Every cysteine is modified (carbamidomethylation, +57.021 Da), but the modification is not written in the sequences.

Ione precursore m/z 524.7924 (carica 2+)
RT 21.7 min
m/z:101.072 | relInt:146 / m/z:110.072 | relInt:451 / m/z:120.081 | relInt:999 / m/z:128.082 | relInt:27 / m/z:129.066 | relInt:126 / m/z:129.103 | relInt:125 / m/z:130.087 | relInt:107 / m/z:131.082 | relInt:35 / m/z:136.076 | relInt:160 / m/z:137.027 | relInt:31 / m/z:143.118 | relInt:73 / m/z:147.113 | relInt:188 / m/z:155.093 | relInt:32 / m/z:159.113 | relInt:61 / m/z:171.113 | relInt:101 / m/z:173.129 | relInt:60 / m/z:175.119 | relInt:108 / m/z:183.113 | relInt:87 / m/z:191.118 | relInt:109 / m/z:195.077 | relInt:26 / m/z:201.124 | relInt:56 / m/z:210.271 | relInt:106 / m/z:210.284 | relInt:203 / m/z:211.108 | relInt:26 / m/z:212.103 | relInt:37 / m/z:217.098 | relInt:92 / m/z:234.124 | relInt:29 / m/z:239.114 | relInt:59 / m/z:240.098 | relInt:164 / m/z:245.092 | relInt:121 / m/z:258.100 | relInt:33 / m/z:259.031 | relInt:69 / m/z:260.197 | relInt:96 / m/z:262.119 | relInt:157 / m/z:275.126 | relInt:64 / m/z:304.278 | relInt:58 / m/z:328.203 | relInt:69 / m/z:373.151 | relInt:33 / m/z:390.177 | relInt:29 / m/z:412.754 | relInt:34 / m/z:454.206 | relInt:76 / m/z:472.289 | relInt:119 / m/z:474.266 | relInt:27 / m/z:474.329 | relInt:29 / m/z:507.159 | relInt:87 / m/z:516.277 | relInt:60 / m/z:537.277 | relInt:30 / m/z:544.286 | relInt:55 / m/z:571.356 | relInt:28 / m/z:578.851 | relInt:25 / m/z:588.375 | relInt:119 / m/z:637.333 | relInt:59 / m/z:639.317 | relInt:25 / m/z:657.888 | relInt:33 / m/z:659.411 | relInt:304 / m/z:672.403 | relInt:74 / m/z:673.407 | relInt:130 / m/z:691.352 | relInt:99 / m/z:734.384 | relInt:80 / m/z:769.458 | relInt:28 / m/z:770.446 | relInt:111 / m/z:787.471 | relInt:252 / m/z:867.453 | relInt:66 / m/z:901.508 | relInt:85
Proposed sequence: FNQANTILK (0.99)
PTMs: none | Calculated monoisotopic mass: 1047.5713 Da | Error: -1.0 ppm | Bond coverage: 7 of 8 | Source protein: Death effector domain-containing protein (DEDD, O75618) | Taxon: Homo sapiens | Residues the ladder does not order: T6-I7
Fragment assignments: 101.072 (imm Q), 120.081 (imm F), 129.103 (y1-H2O+), 130.087 (y1-NH3+), 147.113 (y1+), 234.124 (a2+), 245.092 (b2-NH3+), 260.197 (y2+), 262.119 (b2+), 373.151 (b3-NH3+), 390.177 (b3+), 474.329 (y4+), 516.277 (prec-NH3++), 588.375 (y5+), 659.411 (y6+), 769.458 (y7-H2O+), 770.446 (y7-NH3+), 787.471 (y7+), 901.508 (y8+)

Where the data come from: Species sampled: Homo sapiens. Conditions of this sample: strain: U2OS; material: cells; method: Q Exactive HF; fraction: F5. The sample was digested using trypsin. The method of fragmentation was HCD.